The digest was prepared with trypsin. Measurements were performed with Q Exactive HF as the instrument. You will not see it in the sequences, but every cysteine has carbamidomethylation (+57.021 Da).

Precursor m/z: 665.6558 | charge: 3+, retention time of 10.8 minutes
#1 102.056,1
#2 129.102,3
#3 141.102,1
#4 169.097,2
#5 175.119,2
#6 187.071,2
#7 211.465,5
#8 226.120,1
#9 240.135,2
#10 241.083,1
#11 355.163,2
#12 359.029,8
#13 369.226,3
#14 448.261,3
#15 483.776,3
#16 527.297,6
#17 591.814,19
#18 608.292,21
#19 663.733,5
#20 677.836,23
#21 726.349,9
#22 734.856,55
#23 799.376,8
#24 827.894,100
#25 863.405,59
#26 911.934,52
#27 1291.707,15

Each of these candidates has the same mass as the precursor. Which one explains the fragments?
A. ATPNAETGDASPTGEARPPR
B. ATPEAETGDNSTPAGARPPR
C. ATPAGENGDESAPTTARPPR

C, ATPAGENGDESAPTTARPPR. The number of matched b and y ions is 4 for A, 4 for B and 12 for C.

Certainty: 99%
Labelled peaks: {"102.056": "immonium E", "141.102": "internal-PA-CO", "169.097": "internal-PA", "175.119": "y1+", "187.071": "internal-GE", "355.163": "internal-PAGE", "369.226": "y3+", "448.261": "y8++", "483.776": "y9++", "527.297": "y10++", "591.814": "y11++", "608.292": "y18+++", "677.836": "y13++", "726.349": "y14-NH3++", "734.856": "y14++", "799.376": "y15++", "827.894": "y16++", "863.405": "y17++", "911.934": "y18++"}